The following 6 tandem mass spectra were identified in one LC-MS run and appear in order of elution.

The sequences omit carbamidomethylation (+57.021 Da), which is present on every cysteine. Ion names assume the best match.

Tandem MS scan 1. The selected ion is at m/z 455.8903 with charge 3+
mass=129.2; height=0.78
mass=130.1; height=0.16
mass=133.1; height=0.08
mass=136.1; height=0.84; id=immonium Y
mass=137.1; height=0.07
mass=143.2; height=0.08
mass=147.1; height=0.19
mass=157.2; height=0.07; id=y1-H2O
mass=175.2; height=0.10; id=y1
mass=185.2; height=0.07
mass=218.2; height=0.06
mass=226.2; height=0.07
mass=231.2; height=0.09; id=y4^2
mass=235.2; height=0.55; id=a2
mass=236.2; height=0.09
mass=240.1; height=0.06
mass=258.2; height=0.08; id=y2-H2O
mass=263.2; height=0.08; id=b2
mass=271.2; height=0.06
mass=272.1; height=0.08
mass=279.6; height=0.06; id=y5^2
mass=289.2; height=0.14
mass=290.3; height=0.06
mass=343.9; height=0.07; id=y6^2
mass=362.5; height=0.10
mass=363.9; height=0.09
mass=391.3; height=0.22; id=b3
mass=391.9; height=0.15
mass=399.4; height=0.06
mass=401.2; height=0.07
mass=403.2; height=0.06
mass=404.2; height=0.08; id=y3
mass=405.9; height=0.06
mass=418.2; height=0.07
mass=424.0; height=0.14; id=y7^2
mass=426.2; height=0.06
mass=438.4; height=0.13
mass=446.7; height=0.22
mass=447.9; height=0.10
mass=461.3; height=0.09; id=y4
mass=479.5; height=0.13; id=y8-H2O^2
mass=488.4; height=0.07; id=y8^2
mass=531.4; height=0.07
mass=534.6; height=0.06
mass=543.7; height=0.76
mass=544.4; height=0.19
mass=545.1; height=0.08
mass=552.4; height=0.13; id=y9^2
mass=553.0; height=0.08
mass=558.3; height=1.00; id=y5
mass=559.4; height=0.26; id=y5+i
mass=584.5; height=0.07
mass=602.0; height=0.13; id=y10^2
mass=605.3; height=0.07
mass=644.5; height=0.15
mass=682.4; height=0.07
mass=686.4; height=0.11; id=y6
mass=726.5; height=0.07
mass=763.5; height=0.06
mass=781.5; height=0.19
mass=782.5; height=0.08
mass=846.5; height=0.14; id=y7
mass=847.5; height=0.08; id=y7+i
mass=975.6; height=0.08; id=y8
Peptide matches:
  YVQECKPGQTR, 99%
Modified residues: only the fixed ones; Theoretical neutral mass: 1364.6507 Da; Mass error: -1.2 ppm; Intensity explained: 47%; Neutral mass: 1364.649 Da

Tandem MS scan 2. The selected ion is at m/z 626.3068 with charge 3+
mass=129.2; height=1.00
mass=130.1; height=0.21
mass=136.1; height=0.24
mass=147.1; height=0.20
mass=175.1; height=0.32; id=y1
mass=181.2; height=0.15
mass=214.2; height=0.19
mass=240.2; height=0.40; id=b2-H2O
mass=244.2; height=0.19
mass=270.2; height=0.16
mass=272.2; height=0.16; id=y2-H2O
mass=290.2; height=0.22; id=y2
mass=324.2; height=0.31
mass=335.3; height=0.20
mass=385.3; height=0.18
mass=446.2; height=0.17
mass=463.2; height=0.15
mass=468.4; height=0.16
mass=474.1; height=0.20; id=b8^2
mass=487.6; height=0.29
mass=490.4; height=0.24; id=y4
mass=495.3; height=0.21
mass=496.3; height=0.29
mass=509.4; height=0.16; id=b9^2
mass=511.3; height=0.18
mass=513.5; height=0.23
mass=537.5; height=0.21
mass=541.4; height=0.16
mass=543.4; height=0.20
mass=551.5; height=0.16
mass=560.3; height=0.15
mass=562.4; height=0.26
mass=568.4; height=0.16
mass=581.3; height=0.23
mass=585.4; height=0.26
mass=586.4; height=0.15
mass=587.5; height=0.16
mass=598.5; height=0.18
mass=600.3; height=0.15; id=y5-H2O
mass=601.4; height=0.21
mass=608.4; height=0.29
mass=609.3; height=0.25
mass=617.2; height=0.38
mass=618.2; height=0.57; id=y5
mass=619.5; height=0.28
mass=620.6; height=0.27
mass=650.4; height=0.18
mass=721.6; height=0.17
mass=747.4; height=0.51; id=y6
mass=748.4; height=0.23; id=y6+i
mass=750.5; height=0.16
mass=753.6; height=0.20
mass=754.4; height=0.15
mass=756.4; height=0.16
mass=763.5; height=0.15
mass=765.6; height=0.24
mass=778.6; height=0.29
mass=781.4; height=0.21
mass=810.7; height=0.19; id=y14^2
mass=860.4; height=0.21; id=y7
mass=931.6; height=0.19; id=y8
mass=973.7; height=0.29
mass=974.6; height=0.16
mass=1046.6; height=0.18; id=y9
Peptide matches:
  EKLNAM[Oxidation]KDAIEQAEDR, 99%
Modified residues: oxidation on M6; Theoretical neutral mass: 1875.8996 Da; Mass error: -0.6 ppm; Intensity explained: 26%; Neutral mass: 1875.899 Da

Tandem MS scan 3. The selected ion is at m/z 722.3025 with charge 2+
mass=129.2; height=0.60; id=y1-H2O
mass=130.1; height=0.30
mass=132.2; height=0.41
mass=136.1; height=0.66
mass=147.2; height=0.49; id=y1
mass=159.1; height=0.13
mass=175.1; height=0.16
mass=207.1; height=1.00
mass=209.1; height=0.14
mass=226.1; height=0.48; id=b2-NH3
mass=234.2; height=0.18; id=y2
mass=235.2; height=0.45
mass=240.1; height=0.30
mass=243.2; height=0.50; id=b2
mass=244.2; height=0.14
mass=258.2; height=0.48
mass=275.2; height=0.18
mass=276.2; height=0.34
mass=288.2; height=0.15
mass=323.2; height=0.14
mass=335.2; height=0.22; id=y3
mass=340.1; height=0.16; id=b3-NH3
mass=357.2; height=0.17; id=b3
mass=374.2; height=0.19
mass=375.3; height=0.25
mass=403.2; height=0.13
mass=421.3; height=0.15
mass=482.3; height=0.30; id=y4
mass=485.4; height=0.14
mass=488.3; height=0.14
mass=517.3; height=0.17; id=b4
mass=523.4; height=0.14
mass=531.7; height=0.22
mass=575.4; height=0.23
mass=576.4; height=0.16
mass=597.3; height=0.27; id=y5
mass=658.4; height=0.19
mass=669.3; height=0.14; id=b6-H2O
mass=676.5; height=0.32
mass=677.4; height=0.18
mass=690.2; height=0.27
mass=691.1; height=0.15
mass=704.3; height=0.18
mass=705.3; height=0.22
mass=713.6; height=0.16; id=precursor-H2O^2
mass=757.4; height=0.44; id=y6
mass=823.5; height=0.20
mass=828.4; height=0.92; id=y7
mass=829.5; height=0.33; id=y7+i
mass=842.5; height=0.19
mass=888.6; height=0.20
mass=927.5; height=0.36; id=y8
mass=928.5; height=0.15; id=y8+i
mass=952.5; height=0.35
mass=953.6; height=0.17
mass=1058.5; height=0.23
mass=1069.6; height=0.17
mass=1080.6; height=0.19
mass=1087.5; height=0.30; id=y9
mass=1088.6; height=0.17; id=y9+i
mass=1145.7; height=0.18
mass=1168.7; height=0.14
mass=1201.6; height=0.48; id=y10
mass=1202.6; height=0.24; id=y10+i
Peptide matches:
  NQNCVACDFTSK, 99%
Modified residues: only the fixed ones; Theoretical neutral mass: 1442.5918 Da; Mass error: -1.0 ppm; Intensity explained: 41%; Neutral mass: 1442.590 Da

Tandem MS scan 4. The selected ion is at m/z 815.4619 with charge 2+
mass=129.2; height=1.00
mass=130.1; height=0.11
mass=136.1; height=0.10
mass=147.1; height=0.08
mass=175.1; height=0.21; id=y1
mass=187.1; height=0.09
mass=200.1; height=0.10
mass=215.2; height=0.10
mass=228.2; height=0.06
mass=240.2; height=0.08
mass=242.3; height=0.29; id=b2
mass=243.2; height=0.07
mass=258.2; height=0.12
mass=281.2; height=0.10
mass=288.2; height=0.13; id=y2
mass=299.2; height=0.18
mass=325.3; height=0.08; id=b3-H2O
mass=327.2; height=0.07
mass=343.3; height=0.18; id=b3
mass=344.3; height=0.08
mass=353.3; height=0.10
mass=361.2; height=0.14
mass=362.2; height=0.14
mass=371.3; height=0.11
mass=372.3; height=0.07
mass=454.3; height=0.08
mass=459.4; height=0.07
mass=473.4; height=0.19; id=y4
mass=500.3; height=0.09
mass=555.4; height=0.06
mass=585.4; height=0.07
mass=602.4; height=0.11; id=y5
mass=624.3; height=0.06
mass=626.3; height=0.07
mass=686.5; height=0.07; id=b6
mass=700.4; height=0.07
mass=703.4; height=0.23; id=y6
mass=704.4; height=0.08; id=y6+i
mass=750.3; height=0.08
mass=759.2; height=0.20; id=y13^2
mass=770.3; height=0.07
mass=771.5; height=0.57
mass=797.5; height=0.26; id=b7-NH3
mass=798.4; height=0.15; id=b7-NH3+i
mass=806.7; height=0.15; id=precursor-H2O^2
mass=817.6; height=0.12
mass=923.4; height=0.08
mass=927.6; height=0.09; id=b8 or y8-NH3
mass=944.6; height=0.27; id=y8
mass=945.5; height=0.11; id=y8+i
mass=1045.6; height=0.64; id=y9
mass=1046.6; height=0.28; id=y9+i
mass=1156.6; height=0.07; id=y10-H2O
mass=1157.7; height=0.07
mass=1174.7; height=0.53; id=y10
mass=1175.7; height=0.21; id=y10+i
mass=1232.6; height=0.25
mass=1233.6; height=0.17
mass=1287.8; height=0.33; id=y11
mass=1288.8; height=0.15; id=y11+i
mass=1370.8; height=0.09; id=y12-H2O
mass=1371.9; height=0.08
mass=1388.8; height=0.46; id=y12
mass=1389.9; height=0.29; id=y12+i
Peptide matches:
  IKTLETQLTEANIR, 99%
Modified residues: none; Theoretical neutral mass: 1628.9097 Da; Mass error: -0.3 ppm; Intensity explained: 54%; Neutral mass: 1628.909 Da

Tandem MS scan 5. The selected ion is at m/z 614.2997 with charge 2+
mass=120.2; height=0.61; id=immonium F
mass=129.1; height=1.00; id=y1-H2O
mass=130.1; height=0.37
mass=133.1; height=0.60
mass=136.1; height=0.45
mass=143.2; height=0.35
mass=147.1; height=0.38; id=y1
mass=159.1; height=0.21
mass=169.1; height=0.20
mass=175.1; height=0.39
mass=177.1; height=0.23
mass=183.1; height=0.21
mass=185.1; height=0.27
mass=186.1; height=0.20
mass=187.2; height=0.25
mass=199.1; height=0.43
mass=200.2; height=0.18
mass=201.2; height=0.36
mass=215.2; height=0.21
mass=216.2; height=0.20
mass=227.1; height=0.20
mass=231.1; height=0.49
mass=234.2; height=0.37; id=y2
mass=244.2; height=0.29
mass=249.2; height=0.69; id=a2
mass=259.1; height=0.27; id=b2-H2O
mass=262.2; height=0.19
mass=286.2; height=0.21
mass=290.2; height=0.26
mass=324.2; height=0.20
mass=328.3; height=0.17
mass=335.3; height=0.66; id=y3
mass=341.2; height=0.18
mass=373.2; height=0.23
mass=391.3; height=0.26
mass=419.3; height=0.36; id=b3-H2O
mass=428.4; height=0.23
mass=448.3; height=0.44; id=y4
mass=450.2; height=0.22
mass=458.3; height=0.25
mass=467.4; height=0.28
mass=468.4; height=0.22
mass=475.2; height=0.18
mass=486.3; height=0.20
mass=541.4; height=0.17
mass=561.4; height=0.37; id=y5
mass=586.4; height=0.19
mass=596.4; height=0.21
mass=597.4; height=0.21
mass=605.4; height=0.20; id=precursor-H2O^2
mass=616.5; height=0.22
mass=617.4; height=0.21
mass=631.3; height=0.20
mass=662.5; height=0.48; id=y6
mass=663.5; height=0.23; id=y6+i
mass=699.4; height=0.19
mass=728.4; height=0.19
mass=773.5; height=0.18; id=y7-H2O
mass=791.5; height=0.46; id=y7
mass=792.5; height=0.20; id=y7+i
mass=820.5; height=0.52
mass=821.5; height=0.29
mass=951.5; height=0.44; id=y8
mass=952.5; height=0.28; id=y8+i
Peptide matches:
  EFCETLITSK, 99%
Modified residues: only the fixed ones; Theoretical neutral mass: 1226.5853 Da; Mass error: -0.4 ppm; Intensity explained: 39%; Neutral mass: 1226.585 Da

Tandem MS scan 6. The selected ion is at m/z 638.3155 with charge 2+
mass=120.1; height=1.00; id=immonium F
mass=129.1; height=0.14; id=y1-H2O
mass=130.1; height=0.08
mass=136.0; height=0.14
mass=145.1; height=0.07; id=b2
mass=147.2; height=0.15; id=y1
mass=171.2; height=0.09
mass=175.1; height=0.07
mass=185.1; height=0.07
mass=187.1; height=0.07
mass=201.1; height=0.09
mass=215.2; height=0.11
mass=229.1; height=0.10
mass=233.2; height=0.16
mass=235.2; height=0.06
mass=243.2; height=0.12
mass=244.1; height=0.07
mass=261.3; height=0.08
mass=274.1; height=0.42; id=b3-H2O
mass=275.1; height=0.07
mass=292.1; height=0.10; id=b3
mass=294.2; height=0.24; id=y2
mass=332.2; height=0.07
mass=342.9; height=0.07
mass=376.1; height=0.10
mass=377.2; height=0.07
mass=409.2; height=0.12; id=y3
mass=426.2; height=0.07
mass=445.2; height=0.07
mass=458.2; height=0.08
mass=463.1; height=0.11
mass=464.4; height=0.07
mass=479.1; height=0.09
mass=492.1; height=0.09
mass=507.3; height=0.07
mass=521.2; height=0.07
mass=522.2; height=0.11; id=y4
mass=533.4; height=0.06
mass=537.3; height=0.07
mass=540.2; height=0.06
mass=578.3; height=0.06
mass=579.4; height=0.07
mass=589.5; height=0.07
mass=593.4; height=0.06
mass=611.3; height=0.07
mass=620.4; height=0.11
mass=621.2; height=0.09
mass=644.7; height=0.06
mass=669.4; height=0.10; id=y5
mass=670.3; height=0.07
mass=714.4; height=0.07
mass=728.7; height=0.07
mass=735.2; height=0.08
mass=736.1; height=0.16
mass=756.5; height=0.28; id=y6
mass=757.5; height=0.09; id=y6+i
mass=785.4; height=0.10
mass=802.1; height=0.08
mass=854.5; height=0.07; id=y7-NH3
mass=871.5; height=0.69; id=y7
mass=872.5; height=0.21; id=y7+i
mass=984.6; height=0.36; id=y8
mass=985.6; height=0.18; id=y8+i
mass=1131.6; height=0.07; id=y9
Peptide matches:
  GSFLDSFIDFK, 99%
Modified residues: none; Theoretical neutral mass: 1274.6183 Da; Mass error: -1.5 ppm; Intensity explained: 54%; Neutral mass: 1274.616 Da

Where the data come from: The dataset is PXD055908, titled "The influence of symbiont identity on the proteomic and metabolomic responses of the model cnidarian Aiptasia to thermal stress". Source organism: Exaiptasia diaphana. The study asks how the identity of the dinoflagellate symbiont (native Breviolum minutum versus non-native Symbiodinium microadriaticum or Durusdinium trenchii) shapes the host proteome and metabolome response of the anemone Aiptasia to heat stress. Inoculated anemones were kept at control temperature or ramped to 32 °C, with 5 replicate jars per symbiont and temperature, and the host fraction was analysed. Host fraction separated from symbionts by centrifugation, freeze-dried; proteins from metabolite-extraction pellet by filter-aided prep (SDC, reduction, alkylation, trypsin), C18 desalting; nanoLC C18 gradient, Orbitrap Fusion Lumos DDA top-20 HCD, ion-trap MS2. Sample details: material: host tissue fraction (symbionts removed). Proteins were cut into peptides with trypsin. Instrument = Orbitrap Fusion Lumos; fragmentation = HCD. Low-resolution MS/MS; allow 0.5 m/z on fragment masses.